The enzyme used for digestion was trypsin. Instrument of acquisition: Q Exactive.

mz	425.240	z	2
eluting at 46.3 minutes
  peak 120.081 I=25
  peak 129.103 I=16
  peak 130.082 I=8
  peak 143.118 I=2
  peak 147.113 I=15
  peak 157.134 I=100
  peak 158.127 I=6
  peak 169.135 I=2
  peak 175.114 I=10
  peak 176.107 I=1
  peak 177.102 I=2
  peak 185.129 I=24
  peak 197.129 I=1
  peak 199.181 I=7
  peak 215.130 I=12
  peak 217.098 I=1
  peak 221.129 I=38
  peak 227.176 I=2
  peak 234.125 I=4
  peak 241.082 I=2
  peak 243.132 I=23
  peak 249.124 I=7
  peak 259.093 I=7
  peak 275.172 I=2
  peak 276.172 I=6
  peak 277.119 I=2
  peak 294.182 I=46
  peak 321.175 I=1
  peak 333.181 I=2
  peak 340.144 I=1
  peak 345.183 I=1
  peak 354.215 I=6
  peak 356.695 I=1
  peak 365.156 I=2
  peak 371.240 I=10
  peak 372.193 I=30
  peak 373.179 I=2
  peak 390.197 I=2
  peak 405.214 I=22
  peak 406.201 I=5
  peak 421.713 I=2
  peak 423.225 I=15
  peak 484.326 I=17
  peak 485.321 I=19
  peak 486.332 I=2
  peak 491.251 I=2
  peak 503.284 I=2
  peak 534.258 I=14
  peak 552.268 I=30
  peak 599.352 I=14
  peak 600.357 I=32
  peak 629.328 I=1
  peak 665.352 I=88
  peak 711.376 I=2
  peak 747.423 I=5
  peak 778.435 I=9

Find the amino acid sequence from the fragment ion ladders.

The precursor is at m/z 425.240, its charge is 2+, and its neutral mass is 848.465 Da.

y fragments, read from the C-terminus, starting with one water and one proton (19.018):
y1 147.113: +128.095 = K
y2 294.182: +147.069 = F
y3 423.225: +129.043 = E
y4 552.268: +129.043 = E
y5 665.352: +113.084 = L/I
y6 778.435: +113.083 = L/I
Delta mass, final y ion to intact peptide (MH+): 71.04 = A

The matched sequence, ALLEEFK, has a theoretical mass of 848.464 Da. Telling L from I takes more than these masses.

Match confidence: confident
Peak labels:
y1	147.11
y2	294.18
y3	423.23
y4	552.27
y5	665.35
y5++	333.18
y6	778.44
b2	185.13
y1-H2O	129.10
y2-H2O	276.17
y3-H2O	405.21
y3-NH3	406.20
y4-H2O	534.26
a2	157.13
internal LL-CO	199.18
internal LL	227.18
internal EE-H2O	241.08
internal EF-CO	249.12
internal EE	259.09
internal EF	277.12
imm(F)	120.08
Likely also present: NFGIMAHIDAGK (3+, m/z 425.22): y3 275.17, y4 390.20, y5 503.28, y7 711.38